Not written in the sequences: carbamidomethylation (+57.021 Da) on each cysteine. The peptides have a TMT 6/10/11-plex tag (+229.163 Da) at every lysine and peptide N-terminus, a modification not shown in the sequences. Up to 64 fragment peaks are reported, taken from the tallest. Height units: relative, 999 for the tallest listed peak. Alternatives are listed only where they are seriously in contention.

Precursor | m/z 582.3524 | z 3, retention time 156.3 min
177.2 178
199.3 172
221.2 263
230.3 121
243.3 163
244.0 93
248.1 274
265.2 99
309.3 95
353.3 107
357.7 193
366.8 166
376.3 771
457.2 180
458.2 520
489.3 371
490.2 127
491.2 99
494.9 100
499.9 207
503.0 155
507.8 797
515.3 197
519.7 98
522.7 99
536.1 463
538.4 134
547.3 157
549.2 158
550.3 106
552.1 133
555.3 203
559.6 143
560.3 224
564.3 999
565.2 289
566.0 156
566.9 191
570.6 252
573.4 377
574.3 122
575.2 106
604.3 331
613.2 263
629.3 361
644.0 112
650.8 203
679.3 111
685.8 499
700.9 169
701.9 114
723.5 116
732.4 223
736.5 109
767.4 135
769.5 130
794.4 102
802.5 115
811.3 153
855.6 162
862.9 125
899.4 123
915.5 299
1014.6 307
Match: LDCNLAVQLLK (confidence 65%)
Fragment assignments: [(376.3, "y1"), (458.2, "b2"), (489.3, "y2"), (490.2, "y2 13C"), (507.8, "y7^2"), (564.3, "y8^2"), (629.3, "b9^2"), (685.8, "b10^2"), (732.4, "b4")]

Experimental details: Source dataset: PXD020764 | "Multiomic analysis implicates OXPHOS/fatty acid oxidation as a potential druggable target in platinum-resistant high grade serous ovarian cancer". In terms of species, the sample is from Homo sapiens. The sample: material: cells; health: high grade serous ovarian cancer; extract: acetyl-lysine peptide enrichment (acetylome); multiplexed conditions: cell line pairs (platinum-sensitive and resistant), carboplatin 8 h, 24 h or vehicle, plus bridge channel. The enzyme used for digestion was trypsin. Precursors were fragmented using CID; instrument: Orbitrap Fusion. MS2 resolution: low (0.5 m/z tolerance).